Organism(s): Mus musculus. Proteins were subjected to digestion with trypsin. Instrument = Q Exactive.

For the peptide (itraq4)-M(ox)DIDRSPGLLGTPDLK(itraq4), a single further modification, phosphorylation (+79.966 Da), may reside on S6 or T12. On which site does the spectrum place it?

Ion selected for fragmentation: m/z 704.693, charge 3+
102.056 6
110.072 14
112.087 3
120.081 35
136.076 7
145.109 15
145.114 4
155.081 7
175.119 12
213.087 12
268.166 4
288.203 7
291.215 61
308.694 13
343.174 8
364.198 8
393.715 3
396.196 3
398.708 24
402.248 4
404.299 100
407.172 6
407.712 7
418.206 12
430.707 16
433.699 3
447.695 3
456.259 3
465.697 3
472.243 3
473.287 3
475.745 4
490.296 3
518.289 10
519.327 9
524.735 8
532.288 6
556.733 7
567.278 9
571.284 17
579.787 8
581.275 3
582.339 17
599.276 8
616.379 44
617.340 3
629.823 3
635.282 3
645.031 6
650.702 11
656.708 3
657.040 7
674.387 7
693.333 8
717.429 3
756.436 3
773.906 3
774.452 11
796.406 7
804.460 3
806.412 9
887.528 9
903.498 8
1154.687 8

The peptide is (itraq4)-M(ox)DIDRS(ph)PGLLGTPDLK(itraq4), with the modification on S6. Compatible with y6 at 774.452, y7 at 887.528 and y10 at 1154.687: S6. Not compatible: T12.

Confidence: 0.99
Peak identities:
imm. R-NH3	112.087
cleaved tag	145.109
internal-PG	155.081
internal-PD	213.087
internal-PGL	268.166
y1	291.215
y4^2+	308.694
b2-CH4SO	343.174
b5^2+	396.196
y2	404.299
b2	407.172
b6-H3PO4^2+	430.707
b3-CH4SO	456.259
y3	519.327
b8^2+	556.733
b4-CH4SO	571.284
y4	616.379
b4	635.282
y5	717.429
y6-H2O	756.436
y6	774.452
y14-H3PO4^2+	804.460
y7	887.528
y10	1154.687